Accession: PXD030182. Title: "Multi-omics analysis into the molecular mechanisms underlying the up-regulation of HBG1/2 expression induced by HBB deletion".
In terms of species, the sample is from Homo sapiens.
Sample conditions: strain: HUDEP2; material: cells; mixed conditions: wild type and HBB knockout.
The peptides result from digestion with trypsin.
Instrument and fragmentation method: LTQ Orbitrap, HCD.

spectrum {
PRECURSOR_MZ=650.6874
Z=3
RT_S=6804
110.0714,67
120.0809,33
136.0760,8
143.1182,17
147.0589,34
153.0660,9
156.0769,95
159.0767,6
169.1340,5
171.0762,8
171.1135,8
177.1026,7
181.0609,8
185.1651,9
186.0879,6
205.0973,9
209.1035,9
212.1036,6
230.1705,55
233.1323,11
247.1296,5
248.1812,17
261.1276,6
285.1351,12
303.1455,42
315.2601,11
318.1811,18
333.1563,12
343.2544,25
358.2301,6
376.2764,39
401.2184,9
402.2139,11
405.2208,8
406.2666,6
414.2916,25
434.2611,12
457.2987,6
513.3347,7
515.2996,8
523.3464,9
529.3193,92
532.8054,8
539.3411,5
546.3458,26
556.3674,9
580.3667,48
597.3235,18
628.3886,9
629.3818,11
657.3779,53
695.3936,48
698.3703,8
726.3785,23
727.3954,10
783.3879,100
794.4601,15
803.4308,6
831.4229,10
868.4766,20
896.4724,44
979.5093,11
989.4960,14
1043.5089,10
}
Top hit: (+229.16)-GFYEGIM(+15.99)LVDGFK(+229.16)
Probability correct: 0.99
Could also be: n/a
Elemental formula: C86[13C]8H142N16[15N]2O24S | Calculated monoisotopic mass: 1949.0374 Da | Intensity explained: 37% | Bonds covered: 10 of 12 | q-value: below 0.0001 | Protein match: Leucine--tRNA ligase, cytoplasmic (LARS1, Q9P2J5) | Residues: 471-483 | Organism: Homo sapiens | Residues the ladder does not order: G1-F2, E4-G5
Assigned peaks:
- 783.3879: b5+
- 230.1705: tag ion
- 695.3936: y4+
- 580.3667: y3+
- 896.4724: b6+
- 376.2764: y1+
- 120.0809: F immonium
- 868.4766: a6+
- 597.3235: b3+
- 794.4601: y5+
- 434.2611: b2+
- 979.5093: b7-CH4SO+
- 1043.5089: b7+
- 523.3464: y2+
- 136.0760: Y immonium
- 406.2666: a2+